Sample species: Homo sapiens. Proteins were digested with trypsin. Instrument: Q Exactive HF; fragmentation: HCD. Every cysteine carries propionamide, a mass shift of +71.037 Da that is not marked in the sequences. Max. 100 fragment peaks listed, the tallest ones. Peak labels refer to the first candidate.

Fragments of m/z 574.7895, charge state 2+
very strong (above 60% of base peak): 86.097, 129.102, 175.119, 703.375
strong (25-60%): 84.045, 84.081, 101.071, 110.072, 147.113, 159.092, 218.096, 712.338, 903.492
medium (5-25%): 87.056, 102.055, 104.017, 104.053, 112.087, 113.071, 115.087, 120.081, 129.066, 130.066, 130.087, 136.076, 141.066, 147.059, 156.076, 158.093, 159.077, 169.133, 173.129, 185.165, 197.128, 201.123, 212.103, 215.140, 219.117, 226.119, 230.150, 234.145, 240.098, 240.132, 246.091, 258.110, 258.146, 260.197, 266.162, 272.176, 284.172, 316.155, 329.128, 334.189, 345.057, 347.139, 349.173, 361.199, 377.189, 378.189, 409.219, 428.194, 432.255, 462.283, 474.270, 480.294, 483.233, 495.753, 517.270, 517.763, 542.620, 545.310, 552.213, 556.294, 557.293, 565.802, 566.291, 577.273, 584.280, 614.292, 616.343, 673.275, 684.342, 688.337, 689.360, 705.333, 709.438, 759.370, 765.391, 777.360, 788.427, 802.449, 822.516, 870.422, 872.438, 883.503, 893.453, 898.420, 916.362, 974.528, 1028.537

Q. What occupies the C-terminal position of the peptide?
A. R, that is, arginine.

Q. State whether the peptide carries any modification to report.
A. Modifications to report: none.

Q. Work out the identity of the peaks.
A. 84.045 [imm. E-H2O], 102.055 [imm. E], 112.087 [imm. R-NH3], 147.059 [a1], 158.093 [y1-NH3], 175.119 [y1], 218.096 [a2], 246.091 [b2], 258.146 [VSA internal], 329.128 [b3-H2O], 347.139 [b3], 428.194 [b4-H2O], 474.270 [y4], 545.310 [y5], 616.343 [y6], 703.375 [y7], 802.449 [y8], 903.492 [y9], 974.528 [y10]

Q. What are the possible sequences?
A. CATVSAAVAER
Conf.: confident, 99%

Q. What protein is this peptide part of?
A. Testis-specific Y-encoded-like protein 1 (TSPYL1, Q9H0U9), residues 160 to 170.

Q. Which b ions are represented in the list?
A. b2 and b3.